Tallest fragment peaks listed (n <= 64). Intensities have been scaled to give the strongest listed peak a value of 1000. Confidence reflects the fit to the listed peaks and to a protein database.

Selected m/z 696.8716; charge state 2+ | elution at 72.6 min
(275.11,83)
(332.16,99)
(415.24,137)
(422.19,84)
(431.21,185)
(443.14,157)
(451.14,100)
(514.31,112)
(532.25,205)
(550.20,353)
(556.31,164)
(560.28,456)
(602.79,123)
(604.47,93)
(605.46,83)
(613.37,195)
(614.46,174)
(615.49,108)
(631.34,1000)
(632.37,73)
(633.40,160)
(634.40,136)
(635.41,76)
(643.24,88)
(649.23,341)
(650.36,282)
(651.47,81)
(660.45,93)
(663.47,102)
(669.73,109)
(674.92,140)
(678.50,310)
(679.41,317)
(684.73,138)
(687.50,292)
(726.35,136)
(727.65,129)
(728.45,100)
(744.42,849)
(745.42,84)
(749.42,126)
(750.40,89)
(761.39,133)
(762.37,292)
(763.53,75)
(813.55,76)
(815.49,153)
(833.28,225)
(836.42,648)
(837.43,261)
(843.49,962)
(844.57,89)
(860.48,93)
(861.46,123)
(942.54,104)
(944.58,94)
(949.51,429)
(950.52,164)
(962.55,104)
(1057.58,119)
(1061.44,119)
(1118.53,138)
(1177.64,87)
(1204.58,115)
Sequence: STFDVVLAEVGGAK (0.99)
Mods: none
Theoretical neutral mass: 1391.7296 Da
Error: -0.7 ppm
Share of listed intensity explained: 52%
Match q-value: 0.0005
Peak assignments: {"631.34": "y7", "843.49": "y9", "744.42": "y8", "560.28": "y6", "550.20": "b5", "649.23": "b6", "762.37": "b7", "833.28": "b8", "532.25": "b5-18", "431.21": "y5", "815.49": "b8-18", "1118.53": "b11", "726.35": "y8-18", "602.79": "y12(2+)", "1057.58": "y11", "1061.44": "b10", "1204.58": "y12", "962.55": "b9", "942.54": "y10", "451.14": "b4", "332.16": "y4", "844.57": "y9 iso1", "745.42": "y8 iso1", "422.19": "y9(2+)", "275.11": "y3", "763.53": "b7 iso1", "632.37": "y7 iso1"}

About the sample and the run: Proteins were proteolysed with trypsin. Instrument: LTQ Orbitrap Velos; fragmentation: CID. Fragment tolerance: 0.5 m/z.